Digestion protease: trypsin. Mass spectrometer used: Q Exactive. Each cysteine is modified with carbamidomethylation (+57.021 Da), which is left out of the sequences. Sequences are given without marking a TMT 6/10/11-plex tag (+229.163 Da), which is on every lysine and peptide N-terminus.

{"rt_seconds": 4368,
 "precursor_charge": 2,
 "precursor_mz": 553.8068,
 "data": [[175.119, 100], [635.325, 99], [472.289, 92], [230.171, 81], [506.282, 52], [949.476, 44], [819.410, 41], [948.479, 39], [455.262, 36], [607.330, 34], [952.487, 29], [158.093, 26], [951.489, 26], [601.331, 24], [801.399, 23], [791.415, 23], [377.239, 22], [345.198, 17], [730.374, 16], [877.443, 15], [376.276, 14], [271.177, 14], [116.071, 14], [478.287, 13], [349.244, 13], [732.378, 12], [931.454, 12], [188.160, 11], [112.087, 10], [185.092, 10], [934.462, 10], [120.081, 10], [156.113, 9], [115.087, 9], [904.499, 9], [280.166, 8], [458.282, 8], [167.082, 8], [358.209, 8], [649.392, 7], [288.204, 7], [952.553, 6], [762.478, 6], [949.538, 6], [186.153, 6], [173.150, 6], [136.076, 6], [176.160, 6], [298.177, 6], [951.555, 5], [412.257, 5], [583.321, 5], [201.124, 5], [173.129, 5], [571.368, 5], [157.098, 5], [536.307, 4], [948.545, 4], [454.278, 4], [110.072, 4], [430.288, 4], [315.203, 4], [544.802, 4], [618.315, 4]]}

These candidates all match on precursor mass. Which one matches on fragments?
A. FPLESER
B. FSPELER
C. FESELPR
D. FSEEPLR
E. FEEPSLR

Which one? E, FEEPSLR. b and y ion matches: 3 for A, 3 for B, 5 for C, 5 for D and 10 for E.

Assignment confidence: 0.99
Fragment ions: 175.12 (y1), 635.33 (b3), 472.29 (y4), 230.17 (intact tag), 506.28 (b2), 819.41 (b5), 455.26 (y4-NH3), 607.33 (a3), 158.09 (y1-NH3), 601.33 (y5), 801.40 (b5-H2O), 791.42 (a5), 377.24 (b1), 730.37 (y6), 271.18 (y2-NH3), 478.29 (a2), 349.24 (a1), 732.38 (b4), 112.09 (Imm-R-NH3), 185.09 (int(PS)), 120.08 (Imm-F), 280.17 (int(PSL-H2O)), 167.08 (int(PS-H2O)), 358.21 (y3-NH3), 288.20 (y2), 298.18 (int(PSL)), 583.32 (y5-H2O), 201.12 (int(SL)), 173.13 (int(SL-CO)), 157.10 (int(PS-CO)), 454.28 (y4-H2O), 544.80 (prec-H2O++)